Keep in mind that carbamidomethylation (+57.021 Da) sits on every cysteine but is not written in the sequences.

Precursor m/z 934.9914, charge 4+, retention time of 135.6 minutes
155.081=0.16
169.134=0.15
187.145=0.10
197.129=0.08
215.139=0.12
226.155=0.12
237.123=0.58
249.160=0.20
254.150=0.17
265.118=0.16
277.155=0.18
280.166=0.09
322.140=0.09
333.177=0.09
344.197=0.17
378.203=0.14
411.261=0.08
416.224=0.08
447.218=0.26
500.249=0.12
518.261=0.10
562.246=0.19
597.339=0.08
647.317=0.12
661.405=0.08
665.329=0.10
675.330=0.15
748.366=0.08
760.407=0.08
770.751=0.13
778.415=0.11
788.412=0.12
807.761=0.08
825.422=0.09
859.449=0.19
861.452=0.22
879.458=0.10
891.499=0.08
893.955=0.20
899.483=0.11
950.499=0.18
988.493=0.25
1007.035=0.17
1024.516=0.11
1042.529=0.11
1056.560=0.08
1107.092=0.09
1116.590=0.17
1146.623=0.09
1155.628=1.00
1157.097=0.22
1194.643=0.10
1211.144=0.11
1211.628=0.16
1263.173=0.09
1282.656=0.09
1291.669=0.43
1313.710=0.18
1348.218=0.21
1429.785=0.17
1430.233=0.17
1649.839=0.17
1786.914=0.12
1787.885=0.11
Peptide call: TYGPVFTLYLGSQPTVILHGYEAIKEALIDNGEK, probability 99%
Molecular formula: C173H266N40O52; Monoisotopic mass: 3735.9400 Da; Matched intensity: 71%; Bonds covered: 23 of 33; Observed mass: 3735.936 Da
Ion assignments:
155.081=0.16 <internal GP>
169.134=0.15 <internal PV-28>
187.145=0.10 <internal TL-28>
197.129=0.08 <internal PV>
215.139=0.12 <internal TL>
226.155=0.12 <?>
237.123=0.58 <a2>
249.160=0.20 <internal LY-28>
254.150=0.17 <internal GPV>
265.118=0.16 <b2>
277.155=0.18 <internal LY>
280.166=0.09 <?>
322.140=0.09 <b3>
333.177=0.09 <y3>
344.197=0.17 <internal PVF>
378.203=0.14 <internal TLY>
411.261=0.08 <internal PTVI>
416.224=0.08 <?>
447.218=0.26 <y4>
500.249=0.12 <b5-18>
518.261=0.10 <b5>
562.246=0.19 <y5>
597.339=0.08 <?>
647.317=0.12 <b6-18>
661.405=0.08 <internal PTVILH>
665.329=0.10 <b6>
675.330=0.15 <y6>
748.366=0.08 <b7-18>
760.407=0.08 <?>
770.751=0.13 <y21^3>
778.415=0.11 <?>
788.412=0.12 <y7>
807.761=0.08 <?>
825.422=0.09 <y15^2>
859.449=0.19 <y8>
861.452=0.22 <y24^3>
879.458=0.10 <b8>
891.499=0.08 <?>
893.955=0.20 <y16^2>
899.483=0.11 <?>
950.499=0.18 <y17^2>
988.493=0.25 <y9>
1007.035=0.17 <y18^2>
1024.516=0.11 <b9-18>
1042.529=0.11 <b9>
1056.560=0.08 <y19^2>
1107.092=0.09 <y20^2>
1116.590=0.17 <y10>
1146.623=0.09 <y21-18^2>
1155.628=1.00 <?>
1157.097=0.22 <?>
1194.643=0.10 <?>
1211.144=0.11 <y22-17^2>
1211.628=0.16 <?>
1263.173=0.09 <y23^2>
1282.656=0.09 <y24-18^2>
1291.669=0.43 <y24^2>
1313.710=0.18 <?>
1348.218=0.21 <y25^2>
1429.785=0.17 <?>
1430.233=0.17 <?>
1649.839=0.17 <y15>
1786.914=0.12 <y16>
1787.885=0.11 <?>

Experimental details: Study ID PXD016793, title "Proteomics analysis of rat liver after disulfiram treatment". The sample was obtained from Rattus norvegicus. Sample conditions: strain: Sprague-Dawley; material: liver; treatment: disulfiram; dose: 100 mg/kg body weight; medium: standard diet; time: 12 weeks. The protein sample was treated with trypsin for digestion. Mass spectrometer: Q Exactive. Fragmentation method: HCD.